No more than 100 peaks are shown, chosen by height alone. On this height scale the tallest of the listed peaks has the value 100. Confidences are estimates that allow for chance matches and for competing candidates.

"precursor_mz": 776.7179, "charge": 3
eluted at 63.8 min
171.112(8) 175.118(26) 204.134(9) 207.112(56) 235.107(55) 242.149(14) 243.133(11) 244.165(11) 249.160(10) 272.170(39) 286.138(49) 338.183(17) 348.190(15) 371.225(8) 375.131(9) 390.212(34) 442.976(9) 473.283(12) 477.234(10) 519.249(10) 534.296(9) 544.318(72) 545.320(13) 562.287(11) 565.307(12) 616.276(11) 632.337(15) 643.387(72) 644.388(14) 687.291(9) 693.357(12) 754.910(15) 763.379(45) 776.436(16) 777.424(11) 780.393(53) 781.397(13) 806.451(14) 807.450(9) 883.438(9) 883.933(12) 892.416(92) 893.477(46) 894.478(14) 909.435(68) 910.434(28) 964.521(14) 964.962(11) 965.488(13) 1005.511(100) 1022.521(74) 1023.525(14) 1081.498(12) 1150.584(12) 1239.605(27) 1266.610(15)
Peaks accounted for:
y1 +R 175.118
y2 +Y 338.183
y4 +NL 565.307
y5 +Q 693.357
y6 +S 780.393
y7 +E 909.435
y8 +L 1022.521
b2 +LQ 242.149
b5 +NME 616.276
y6-NH3 763.379
y7-NH3 892.416
y8-NH3 1005.511
LE internal 243.133
NME internal 375.131
y6 iso1 781.397
y7 iso1 910.434
y8 iso1 1023.525
Candidate peptides:
1. LQNMEVNYNSLLESQNLYR: 0.99
Monoisotopic mass: 2327.1216 Da; Bonds covered: 9 of 18; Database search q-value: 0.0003; Source protein: SWI5-dependent HO expression protein 3 (SHE3, P38272); Neutral mass: 2327.132 Da

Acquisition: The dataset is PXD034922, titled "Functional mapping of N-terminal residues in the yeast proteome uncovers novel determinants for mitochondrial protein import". The sample was sourced from Saccharomyces cerevisiae. The study tests whether N-terminal acetyltransferases NatA, NatB and NatC bind translating ribosomes that make specific sets of proteins, especially mitochondrial precursors for NatC. Protein A-tagged catalytic subunits (Ard1p, Nat3p, Mak3p) were immunoprecipitated by selective translating ribosome affinity purification, with an untagged strain as control. Co-purified proteins were identified by label-free LC-MS/MS in two independent experiments. Sample conditions: strain: BY4741; material: cells; genotype: ARD1-protein A tagged; treatment: bait Ard1p (NatA); extract: IgG affinity purification of translating ribosomes (sel-TRAP). Proteins were cut into peptides with trypsin. Spectra were recorded on Q Exactive using HCD fragmentation.